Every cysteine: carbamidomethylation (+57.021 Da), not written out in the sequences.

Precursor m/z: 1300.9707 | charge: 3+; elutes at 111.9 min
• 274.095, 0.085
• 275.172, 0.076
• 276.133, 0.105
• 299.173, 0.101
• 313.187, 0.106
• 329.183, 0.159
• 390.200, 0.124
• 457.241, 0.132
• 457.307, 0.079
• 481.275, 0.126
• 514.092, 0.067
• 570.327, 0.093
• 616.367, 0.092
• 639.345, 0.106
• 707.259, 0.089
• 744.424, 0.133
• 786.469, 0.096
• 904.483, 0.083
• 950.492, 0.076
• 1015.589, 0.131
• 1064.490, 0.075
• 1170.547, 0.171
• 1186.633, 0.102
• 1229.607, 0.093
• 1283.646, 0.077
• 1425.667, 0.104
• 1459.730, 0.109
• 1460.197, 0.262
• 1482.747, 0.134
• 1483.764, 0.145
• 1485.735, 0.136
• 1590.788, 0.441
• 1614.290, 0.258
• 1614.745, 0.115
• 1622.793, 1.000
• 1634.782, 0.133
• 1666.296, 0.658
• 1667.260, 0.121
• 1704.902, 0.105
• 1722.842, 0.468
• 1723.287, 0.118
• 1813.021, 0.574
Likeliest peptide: ASVAQLSPLDSETLENEANNIKM[+15.9949]EAENLEQLIDQK [strong, 90%]
Formula: C163H270N44O64S
Error: -1.1 ppm
Explained intensity: 59%
Species: Homo sapiens
Precursor neutral mass: 3899.890 Da
Order not fixed by the main ion series: A1-A4, P8-D10, S11-E29, Q34-K35
Peaks accounted for:
y2+	275.172
int. VAQ	299.173
int. AQL	313.187
b4+	329.183
y3+	390.200
b5+	457.241
b6+	570.327
y5+	616.367
b7-H2O+	639.345
y6+	744.424
y11-NH3+	1283.646
y25++	1460.197
y28-CH4SO++	1590.788
y28-NH3++	1614.290
y28++	1622.793
b30-NH3++	1634.782
y29++	1666.296
y30++	1722.842

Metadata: Sample origin: Homo sapiens. Fragmentation by HCD.